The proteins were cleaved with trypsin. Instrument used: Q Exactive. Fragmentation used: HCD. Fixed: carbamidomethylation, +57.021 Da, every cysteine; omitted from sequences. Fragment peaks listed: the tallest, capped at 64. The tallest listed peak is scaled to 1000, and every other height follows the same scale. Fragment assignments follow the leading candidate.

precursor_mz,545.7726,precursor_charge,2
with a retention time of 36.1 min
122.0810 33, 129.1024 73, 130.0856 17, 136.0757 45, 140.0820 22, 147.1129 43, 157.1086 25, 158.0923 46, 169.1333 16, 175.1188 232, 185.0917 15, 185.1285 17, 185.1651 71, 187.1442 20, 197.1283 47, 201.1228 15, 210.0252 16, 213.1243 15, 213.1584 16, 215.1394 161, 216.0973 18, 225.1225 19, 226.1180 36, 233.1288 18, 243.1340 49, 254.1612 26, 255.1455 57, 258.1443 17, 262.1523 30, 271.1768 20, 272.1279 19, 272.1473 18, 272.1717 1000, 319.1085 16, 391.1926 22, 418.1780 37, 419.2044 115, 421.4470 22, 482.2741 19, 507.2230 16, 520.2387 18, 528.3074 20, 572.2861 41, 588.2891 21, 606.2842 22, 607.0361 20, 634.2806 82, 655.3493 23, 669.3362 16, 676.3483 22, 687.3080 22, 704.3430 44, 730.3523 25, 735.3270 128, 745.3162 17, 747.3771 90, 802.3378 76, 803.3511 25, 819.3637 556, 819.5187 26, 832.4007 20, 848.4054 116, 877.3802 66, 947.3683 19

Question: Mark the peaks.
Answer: y1 175.12; a2 215.14; y6 735.33; y7 848.41; y5 634.28; b2 243.13; y1-NH3 158.09; y2 262.15; y1-H2O 157.11; y3 391.19; b2-H2O 225.12; y4 520.24

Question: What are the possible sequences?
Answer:
* EILTNEESR (prob. 0.99)